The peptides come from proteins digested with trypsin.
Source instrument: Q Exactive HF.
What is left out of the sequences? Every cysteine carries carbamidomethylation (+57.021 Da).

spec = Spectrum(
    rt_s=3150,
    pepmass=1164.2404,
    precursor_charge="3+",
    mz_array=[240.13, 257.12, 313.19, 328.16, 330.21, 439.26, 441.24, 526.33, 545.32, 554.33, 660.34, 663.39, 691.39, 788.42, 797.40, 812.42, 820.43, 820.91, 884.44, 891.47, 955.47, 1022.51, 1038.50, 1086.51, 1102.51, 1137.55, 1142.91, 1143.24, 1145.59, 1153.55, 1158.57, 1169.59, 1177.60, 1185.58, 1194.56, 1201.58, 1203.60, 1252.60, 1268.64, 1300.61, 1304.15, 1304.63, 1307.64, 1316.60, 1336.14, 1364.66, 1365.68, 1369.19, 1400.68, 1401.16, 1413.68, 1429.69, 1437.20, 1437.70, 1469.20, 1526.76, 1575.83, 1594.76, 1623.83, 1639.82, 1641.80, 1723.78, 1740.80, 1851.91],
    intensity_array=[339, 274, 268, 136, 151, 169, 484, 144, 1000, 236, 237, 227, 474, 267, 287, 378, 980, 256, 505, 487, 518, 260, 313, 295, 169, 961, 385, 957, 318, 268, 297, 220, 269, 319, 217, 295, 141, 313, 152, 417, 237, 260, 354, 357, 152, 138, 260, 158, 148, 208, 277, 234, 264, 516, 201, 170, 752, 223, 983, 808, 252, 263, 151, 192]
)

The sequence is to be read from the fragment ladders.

Precursor record: m/z 1164.2404 | charge 3+ | neutral mass 3489.699 Da.

y ions in order from the C-terminus, measured from water plus a proton (19.018):
y? 545.32: +526.30 = a gap (residues unknown)
y? 660.34: +115.02 = D
y? 797.40: +137.06 = H
y? 884.44: +87.04 = S
y? 955.47: +71.03 = A
y? 1102.51: +147.04 = M(+15.99)
y? 1201.58: +99.07 = V
y? 1316.60: +115.02 = D
y? 1429.69: +113.09 = L/I
y? 1639.82: +210.13 = possibly L/I + P (order not shown)
Intact peptide (MH+) less the final y ion: 1850.89 = a gap (residues unknown)

b series, N-terminal residue first, counted from a proton (1.007):
b? 313.19: +312.18 = a mass that would fit R + R
b? 441.24: +128.05 = Q
b? 554.33: +113.09 = L/I
b? 691.39: +137.06 = H
b? 820.43: +129.04 = E
b? 891.47: +71.04 = A
b? 1022.51: +131.04 = M
b? 1137.55: +115.04 = D
b? 1194.56: +57.01 = G
b? 1307.64: +113.08 = L/I
b? 1364.66: +57.02 = G
b? 1594.76: +230.10 = possibly E + T, or M + V (order not shown)
b? 1723.78: +129.02 = E

b 1723.78 plus y 1639.82 differs from the neutral mass plus two protons by 128.11 = K

So far the sequence reads [312.18 Da]QLHEAMDGLG[230.10 Da]EK[210.13 Da]LDVM(ox)ASHD[526.30 Da], with masses in place of the unread parts. Each L may be isoleucine.

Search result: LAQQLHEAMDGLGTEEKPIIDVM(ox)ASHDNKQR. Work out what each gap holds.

LAQ accounts for the 312.18 gap (calc. 312.180).
TE accounts for the 230.10 gap (calc. 230.090).
PI accounts for the 210.13 gap (calc. 210.137).
NKQR accounts for the 526.30 gap (calc. 526.298).
Whole peptide: calculated 3489.698 Da, measured 3489.699.

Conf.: 98%
Identified fragments: internal QQ = 257.12, b3 = 313.19, internal AQQ = 328.16, internal PIID = 439.26, b4 = 441.24, a5 = 526.33, y4 = 545.32, b5 = 554.33, y5 = 660.34, a6 = 663.39, b6 = 691.39, y6 = 797.40, b7 = 820.43, y7 = 884.44, b8 = 891.47, y8 = 955.47, b9 = 1022.51, y9-CH4SO = 1038.50, y9 = 1102.51, b10 = 1137.55, parent-CH4SO 3+ = 1142.91, parent-CH4SO 3+ 13C = 1143.24, b21 2+ = 1145.59, parent-NH3 3+ = 1158.57, y21 2+ = 1177.60, b11 = 1194.56, y10 = 1201.58, y11-CH4SO = 1252.60, b23 2+ = 1268.64, y23 2+ = 1300.61, b24 2+ = 1304.15, b12 = 1307.64, y11 = 1316.60, y24 2+ = 1336.14, b13 = 1364.66, y25 2+ = 1400.68, y12 = 1429.69, y26-CH4SO 2+ = 1437.20, y26-CH4SO 2+ 13C = 1437.70, y26 2+ = 1469.20, y14-CH4SO = 1575.83, b15 = 1594.76, y14 = 1639.82, b16 = 1723.78, b17 = 1851.91